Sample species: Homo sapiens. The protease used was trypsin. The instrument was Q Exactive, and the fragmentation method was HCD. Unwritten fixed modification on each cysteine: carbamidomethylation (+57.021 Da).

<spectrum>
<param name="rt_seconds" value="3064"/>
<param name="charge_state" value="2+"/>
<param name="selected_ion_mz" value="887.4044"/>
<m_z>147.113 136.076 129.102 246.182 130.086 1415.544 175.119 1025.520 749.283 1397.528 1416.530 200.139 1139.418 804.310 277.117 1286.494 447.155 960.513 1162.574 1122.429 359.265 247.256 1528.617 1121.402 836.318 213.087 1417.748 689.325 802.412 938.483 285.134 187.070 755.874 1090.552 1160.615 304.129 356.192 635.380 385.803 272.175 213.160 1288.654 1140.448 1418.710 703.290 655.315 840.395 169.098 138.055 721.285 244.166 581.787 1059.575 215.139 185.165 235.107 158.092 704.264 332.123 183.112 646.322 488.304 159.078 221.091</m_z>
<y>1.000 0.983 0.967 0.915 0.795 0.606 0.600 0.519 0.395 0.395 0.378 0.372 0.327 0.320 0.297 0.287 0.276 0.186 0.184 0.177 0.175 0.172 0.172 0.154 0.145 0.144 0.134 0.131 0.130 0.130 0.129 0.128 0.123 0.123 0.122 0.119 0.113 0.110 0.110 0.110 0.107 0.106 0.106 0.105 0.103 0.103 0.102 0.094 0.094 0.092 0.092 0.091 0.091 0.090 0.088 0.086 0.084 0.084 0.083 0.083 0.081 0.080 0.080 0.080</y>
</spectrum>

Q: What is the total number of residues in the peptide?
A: Length: 15 residues.

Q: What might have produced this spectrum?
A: EGYDFHSSSEFEIVK
Confidence: 99%

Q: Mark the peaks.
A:
y1	147.113
imm. Y	136.076
y1-H2O	129.102
y2	246.182
y1-NH3	130.086
b12	1415.544
y9	1025.520
b6	749.283
b12-H2O	1397.528
b10	1139.418
int(EF)	277.117
b11	1286.494
b4-H2O	447.155
y10	1162.574
y3	359.265
b13	1528.617
b10-H2O	1121.402
b7	836.318
y8	938.483
int(FH)	285.134
b2	187.070
y5	635.380
int(IV)	213.160
y11^2+	655.315
y10^2+	581.787
int(IV-CO)	185.165
b3-H2O	332.123
y11-H2O^2+	646.322
y4	488.304
a2	159.078
int(GY)	221.091

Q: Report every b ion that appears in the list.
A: b2, b6, b7, b10, b11, b12 and b13.

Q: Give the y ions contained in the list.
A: y1, y2, y3, y4, y5, y8, y9, y10 and y11.

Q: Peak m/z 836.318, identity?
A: Peak at m/z 836.318, assigned b7: the first 7 residues (EGYDFHS), charge 1+.